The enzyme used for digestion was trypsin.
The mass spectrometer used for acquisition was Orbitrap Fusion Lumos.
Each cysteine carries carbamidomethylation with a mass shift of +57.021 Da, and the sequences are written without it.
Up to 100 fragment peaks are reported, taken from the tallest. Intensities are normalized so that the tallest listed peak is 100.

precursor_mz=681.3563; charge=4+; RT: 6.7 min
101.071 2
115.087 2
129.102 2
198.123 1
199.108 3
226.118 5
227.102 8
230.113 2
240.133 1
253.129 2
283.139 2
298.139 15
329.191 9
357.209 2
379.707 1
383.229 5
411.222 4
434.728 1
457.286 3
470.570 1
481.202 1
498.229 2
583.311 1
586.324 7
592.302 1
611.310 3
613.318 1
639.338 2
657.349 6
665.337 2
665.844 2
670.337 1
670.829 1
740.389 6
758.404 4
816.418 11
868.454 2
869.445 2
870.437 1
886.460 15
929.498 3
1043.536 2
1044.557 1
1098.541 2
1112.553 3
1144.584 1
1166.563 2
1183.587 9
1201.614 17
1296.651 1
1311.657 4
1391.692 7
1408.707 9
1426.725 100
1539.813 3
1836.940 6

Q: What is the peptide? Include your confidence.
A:
  KEVTQATQPEAIPQGTNITEEKPGR, 99%

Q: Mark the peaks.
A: imm Q at 101.071, int QP-CO at 198.123, int PE-CO at 199.108, int QP at 226.118, int PE at 227.102, int TQ at 230.113, b2-H2O+ at 240.133, int PQG at 283.139, int PEA at 298.139, y3+ at 329.191, b3+ at 357.209, b7++ at 379.707, int PEAI at 411.222, b8-H2O++ at 434.728, y4+ at 457.286, int PQGTN at 498.229, b5+ at 586.324, b11++ at 592.302, int PQGTNI at 611.310, b6-H2O+ at 639.338, b6+ at 657.349, y12++ at 665.337, b7-H2O+ at 740.389, b7+ at 758.404, y7+ at 816.418, b8-H2O+ at 868.454, b8-NH3+ at 869.445, y16++ at 870.437, b8+ at 886.460, y8+ at 929.498, y9+ at 1043.536, b10+ at 1112.553, y10+ at 1144.584, b11-NH3+ at 1166.563, b11+ at 1183.587, y11+ at 1201.614, y12-H2O+ at 1311.657, y13-H2O+ at 1408.707, y13+ at 1426.725, y14+ at 1539.813, y17+ at 1836.940